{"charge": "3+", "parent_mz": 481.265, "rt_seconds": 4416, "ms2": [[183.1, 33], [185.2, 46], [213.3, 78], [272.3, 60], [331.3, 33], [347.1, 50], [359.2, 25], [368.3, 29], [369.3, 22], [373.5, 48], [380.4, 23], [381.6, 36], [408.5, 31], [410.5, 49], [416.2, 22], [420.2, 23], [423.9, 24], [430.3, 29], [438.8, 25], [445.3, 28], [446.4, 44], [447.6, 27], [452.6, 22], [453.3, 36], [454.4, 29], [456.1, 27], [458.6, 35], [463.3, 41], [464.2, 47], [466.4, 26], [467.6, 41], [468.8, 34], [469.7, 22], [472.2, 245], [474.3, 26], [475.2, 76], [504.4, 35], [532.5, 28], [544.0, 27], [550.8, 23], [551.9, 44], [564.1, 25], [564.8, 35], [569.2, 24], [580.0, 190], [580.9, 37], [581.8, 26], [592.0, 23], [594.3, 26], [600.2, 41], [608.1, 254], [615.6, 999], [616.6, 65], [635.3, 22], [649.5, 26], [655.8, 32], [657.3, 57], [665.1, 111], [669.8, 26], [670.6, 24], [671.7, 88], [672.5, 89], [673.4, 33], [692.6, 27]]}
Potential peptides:
#1 VLAPWITETHFK (0.95)
Elemental formula: C70H104N16O17 | Bonds covered: 3 of 11 | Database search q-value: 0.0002 | Protein match: Receptor-type tyrosine-protein phosphatase beta (PTPRB, P23467)
Matched peaks:
580.0  y9(2+)
615.6  y10(2+)
671.7  y11(2+)

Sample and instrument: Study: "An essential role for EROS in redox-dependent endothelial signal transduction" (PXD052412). The sample is from Homo sapiens. Sample details: strain: HUVEC; material: cells. Proteins were subjected to digestion with trypsin. Instrument = LTQ Orbitrap Elite; fragmentation = CID. The fragment scans are low resolution (about ±0.5 m/z).